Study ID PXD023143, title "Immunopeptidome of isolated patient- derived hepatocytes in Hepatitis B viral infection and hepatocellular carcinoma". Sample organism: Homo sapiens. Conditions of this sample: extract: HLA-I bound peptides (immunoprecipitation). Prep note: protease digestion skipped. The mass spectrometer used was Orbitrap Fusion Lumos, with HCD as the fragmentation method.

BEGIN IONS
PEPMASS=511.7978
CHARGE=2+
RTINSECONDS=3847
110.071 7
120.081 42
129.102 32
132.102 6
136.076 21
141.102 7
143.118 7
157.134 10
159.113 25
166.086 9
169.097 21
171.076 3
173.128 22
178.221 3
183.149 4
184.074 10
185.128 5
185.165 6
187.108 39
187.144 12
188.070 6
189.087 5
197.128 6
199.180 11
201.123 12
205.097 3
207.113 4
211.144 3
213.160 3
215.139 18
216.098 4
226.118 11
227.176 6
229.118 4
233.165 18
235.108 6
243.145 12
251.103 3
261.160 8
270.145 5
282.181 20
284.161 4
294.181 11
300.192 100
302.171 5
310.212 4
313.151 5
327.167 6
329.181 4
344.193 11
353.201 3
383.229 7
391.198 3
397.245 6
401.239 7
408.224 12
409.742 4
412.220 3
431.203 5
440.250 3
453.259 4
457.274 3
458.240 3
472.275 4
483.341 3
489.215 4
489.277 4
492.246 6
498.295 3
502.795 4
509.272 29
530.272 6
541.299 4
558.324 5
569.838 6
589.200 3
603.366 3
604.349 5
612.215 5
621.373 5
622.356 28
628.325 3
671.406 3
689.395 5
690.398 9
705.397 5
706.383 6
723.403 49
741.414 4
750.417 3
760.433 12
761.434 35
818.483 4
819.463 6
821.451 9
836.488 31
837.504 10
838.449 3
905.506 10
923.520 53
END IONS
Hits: {"VSLTLTNKF": "secure"}
Mods: none
Molecular formula: C47H79N11O14
Calculated monoisotopic mass: 1021.5808 Da
Mass error: +0.2 ppm
Intensity explained: 62%
Fragment ions:
120.081,Imm-F
159.113,a2
166.086,y1
169.097,b2-H2O
173.128,internal-SL-CO
187.108,b2
187.144,internal-LT-CO
197.128,internal-LT-H2O
201.123,internal-SL
215.139,internal-LT
216.098,internal-TN
243.145,internal-NK
282.181,b3-H2O
284.161,internal-SLT-H2O
294.181,y2
300.192,b3
302.171,internal-SLT
329.181,internal-LTN
344.193,internal-TNK
353.201,y6-H2O^2
383.229,b4-H2O
391.198,y3-NH3
401.239,b4
408.224,y3
409.742,y7-H2O^2
453.259,y8-H2O^2
457.274,internal-LTNK
492.246,y4-NH3
502.795,precursor-H2O^2
509.272,y4
604.349,y5-H2O
622.356,y5
705.397,y6-H2O
706.383,y6-NH3
723.403,y6
818.483,y7-H2O
819.463,y7-NH3
836.488,y7
905.506,y8-H2O
923.520,y8